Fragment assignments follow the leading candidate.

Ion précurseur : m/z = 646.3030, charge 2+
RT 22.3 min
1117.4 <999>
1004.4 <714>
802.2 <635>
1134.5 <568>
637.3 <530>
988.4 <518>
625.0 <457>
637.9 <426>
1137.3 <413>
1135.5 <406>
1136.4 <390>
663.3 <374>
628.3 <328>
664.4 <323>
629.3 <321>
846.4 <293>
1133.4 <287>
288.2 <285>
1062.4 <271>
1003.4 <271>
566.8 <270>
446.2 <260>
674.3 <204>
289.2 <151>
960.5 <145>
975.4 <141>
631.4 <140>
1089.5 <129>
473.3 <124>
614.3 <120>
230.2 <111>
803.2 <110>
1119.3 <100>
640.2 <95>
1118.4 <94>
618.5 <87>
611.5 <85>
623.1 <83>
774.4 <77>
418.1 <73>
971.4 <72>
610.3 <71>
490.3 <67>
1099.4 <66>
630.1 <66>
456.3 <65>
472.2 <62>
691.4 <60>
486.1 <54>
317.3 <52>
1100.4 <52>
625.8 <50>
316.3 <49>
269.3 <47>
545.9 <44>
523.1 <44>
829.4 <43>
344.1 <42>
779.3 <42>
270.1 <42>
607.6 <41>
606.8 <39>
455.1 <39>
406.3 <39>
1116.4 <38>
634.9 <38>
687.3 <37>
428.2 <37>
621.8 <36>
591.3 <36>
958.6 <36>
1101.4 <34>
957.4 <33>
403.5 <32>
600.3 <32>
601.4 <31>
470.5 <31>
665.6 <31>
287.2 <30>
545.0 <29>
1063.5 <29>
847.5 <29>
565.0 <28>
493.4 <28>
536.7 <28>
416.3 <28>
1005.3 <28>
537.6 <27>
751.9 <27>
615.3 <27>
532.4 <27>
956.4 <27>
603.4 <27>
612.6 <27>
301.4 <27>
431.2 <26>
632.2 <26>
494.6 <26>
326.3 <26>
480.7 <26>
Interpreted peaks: y3 +WER 490.3 | y5 +C(+125.05)Q 846.4 | y6 +E 975.4 | b1 +(+229.16)-S 317.3 | b2 +E 446.2 | b3 +C(+125.05) 674.3 | b4 +Q 802.2 | b5 +W 988.4 | b6 +E 1117.4 | y2-NH3 287.2 | y3-H2O 472.2 | y3-NH3 473.3 | y4-H2O 600.3 | y5-NH3 829.4 | y6-H2O 957.4 | b2-H2O 428.2 | b5-NH3 971.4 | b6-H2O 1099.4 | a5 960.5 | a6 1089.5 | prec-H2O++ 637.3 | b4 isotope 803.2 | y5 isotope 847.5 | b6 isotope 1118.4
Interpretation: (+229.16)-SEC(+125.05)QWER, 99%
Elemental formula: C52[13C]4H83N14[15N]O18S
Calculated mass: 1290.5866 Da
Intensity explained: 34%
Bond coverage: 6 of 6
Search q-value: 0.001
Protein match: Tetratricopeptide repeat protein 7B (Ttc7b, E9Q6P5)
Position in protein: 19-25
Observed mass: 1290.591 Da

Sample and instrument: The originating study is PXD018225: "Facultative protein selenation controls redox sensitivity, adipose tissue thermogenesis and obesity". Biological source: Mus musculus. Proteolysis was carried out with trypsin. Instrument = LTQ Orbitrap Velos; fragmentation = CID. Low-resolution MS/MS; allow 0.5 m/z on fragment masses.